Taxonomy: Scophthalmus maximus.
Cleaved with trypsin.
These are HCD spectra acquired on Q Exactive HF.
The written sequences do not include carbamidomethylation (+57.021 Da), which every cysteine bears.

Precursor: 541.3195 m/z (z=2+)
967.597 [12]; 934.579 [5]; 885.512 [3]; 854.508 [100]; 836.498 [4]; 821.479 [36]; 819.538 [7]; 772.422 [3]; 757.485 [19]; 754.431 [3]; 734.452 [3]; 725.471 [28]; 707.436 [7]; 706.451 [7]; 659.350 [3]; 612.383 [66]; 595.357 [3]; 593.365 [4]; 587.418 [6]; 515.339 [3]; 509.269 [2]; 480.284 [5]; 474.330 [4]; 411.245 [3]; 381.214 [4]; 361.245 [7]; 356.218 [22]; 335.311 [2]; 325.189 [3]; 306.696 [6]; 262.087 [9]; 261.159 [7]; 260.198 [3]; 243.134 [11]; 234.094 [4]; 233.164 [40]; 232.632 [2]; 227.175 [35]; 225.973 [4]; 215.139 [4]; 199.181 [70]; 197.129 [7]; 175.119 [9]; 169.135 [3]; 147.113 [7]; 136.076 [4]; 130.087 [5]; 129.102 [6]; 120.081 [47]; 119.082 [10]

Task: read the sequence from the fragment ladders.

From precursor m/z 541.3195 and charge 2+, the neutral mass comes to 1080.624 Da.

y series, read from the C-terminus, beginning at water plus a proton (19.018):
y1 147.113: +128.095 = K
y2 260.198: +113.085 = L/I
y3 361.245: +101.047 = T
y4 474.330: +113.085 = L/I
y5 587.418: +113.088 = L/I
y6 734.452: +147.034 = M(+15.99)
y7 821.479: +87.027 = S
y8 934.579: +113.100 = L/I
Step from the last y ion to MH+: 147.05 = F

Peptide: FLSM[+15.9949]LLTLK | calculated mass: 1080.625 Da. The ladders do not distinguish L from I.

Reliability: confident, 98%
Ions assigned: 120.081 immonium F | 233.164 a2 | 821.479 y7 | 757.485 y7-CH4SO | 147.113 y1 | 261.159 b2 | 361.245 y3 | 129.102 y1-H2O | 587.418 y5 | 934.579 y8 | 130.087 y1-NH3 | 474.330 y4 | 260.198 y2 | 734.452 y6 | 411.245 y7 2+